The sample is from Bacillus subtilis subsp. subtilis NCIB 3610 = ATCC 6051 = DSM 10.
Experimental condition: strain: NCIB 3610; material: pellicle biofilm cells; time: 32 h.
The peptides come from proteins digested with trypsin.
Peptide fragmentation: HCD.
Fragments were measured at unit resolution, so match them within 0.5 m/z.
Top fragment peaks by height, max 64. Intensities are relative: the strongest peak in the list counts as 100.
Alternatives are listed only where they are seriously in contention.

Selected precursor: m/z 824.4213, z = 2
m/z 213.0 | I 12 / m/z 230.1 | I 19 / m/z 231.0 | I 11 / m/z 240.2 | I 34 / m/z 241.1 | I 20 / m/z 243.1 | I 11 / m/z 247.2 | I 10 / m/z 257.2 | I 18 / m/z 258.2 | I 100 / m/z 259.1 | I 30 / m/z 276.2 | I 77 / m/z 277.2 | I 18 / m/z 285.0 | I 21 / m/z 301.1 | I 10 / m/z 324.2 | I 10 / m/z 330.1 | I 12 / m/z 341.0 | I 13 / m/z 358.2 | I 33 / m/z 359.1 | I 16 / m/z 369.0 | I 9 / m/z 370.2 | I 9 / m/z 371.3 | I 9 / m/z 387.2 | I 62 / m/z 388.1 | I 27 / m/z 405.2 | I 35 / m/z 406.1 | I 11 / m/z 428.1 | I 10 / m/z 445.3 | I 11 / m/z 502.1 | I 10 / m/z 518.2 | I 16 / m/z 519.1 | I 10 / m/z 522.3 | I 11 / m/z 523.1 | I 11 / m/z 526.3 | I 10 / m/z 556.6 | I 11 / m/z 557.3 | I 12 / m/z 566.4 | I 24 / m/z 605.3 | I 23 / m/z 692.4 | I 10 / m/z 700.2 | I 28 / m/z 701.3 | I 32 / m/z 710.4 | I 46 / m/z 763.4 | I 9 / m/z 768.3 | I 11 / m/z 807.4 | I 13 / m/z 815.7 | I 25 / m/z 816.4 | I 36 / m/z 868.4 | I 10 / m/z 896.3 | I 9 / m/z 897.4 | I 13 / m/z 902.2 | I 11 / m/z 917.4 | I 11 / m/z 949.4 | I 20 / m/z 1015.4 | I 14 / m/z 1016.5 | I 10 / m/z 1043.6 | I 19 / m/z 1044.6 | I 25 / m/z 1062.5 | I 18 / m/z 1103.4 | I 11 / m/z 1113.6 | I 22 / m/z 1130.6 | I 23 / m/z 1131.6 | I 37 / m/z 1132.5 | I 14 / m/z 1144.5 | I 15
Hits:
#1 NDQSVRPVFSIEEK, very high, 99%
Mass error: +1.0 ppm; Matched intensity: 46%; Bonds covered: 8 of 13; Protein match: Uncharacterized lipoprotein YjhA (yjhA, O34725); Organism: Bacillus subtilis; Measured neutral mass: 1646.828 Da
What each peak is:
m/z 213.0 | I 12 | annotation b2-NH3 / m/z 230.1 | I 19 | annotation b2 / m/z 231.0 | I 11 | annotation unassigned / m/z 240.2 | I 34 | annotation unassigned / m/z 241.1 | I 20 | annotation unassigned / m/z 243.1 | I 11 | annotation unassigned / m/z 247.2 | I 10 | annotation unassigned / m/z 257.2 | I 18 | annotation unassigned / m/z 258.2 | I 100 | annotation y2-H2O / m/z 259.1 | I 30 | annotation unassigned / m/z 276.2 | I 77 | annotation y2 / m/z 277.2 | I 18 | annotation unassigned / m/z 285.0 | I 21 | annotation unassigned / m/z 301.1 | I 10 | annotation unassigned / m/z 324.2 | I 10 | annotation unassigned / m/z 330.1 | I 12 | annotation a3 / m/z 341.0 | I 13 | annotation b3-NH3 / m/z 358.2 | I 33 | annotation b3 / m/z 359.1 | I 16 | annotation unassigned / m/z 369.0 | I 9 | annotation unassigned / m/z 370.2 | I 9 | annotation unassigned / m/z 371.3 | I 9 | annotation unassigned / m/z 387.2 | I 62 | annotation y3-H2O / m/z 388.1 | I 27 | annotation unassigned / m/z 405.2 | I 35 | annotation y3 / m/z 406.1 | I 11 | annotation y3 13C / m/z 428.1 | I 10 | annotation b4-NH3 / m/z 445.3 | I 11 | annotation b4 / m/z 502.1 | I 10 | annotation unassigned / m/z 518.2 | I 16 | annotation y4 / m/z 519.1 | I 10 | annotation unassigned / m/z 522.3 | I 11 | annotation unassigned / m/z 523.1 | I 11 | annotation unassigned / m/z 526.3 | I 10 | annotation unassigned / m/z 556.6 | I 11 | annotation unassigned / m/z 557.3 | I 12 | annotation unassigned / m/z 566.4 | I 24 | annotation unassigned / m/z 605.3 | I 23 | annotation y5 / m/z 692.4 | I 10 | annotation unassigned / m/z 700.2 | I 28 | annotation b6 / m/z 701.3 | I 32 | annotation unassigned / m/z 710.4 | I 46 | annotation unassigned / m/z 763.4 | I 9 | annotation unassigned / m/z 768.3 | I 11 | annotation unassigned / m/z 807.4 | I 13 | annotation unassigned / m/z 815.7 | I 25 | annotation parent-H2O++ / m/z 816.4 | I 36 | annotation parent-NH3++ / m/z 868.4 | I 10 | annotation unassigned / m/z 896.3 | I 9 | annotation unassigned / m/z 897.4 | I 13 | annotation unassigned / m/z 902.2 | I 11 | annotation unassigned / m/z 917.4 | I 11 | annotation unassigned / m/z 949.4 | I 20 | annotation unassigned / m/z 1015.4 | I 14 | annotation unassigned / m/z 1016.5 | I 10 | annotation unassigned / m/z 1043.6 | I 19 | annotation b9 / m/z 1044.6 | I 25 | annotation unassigned / m/z 1062.5 | I 18 | annotation unassigned / m/z 1103.4 | I 11 | annotation unassigned / m/z 1113.6 | I 22 | annotation b10-NH3 / m/z 1130.6 | I 23 | annotation b10 / m/z 1131.6 | I 37 | annotation unassigned / m/z 1132.5 | I 14 | annotation unassigned / m/z 1144.5 | I 15 | annotation unassigned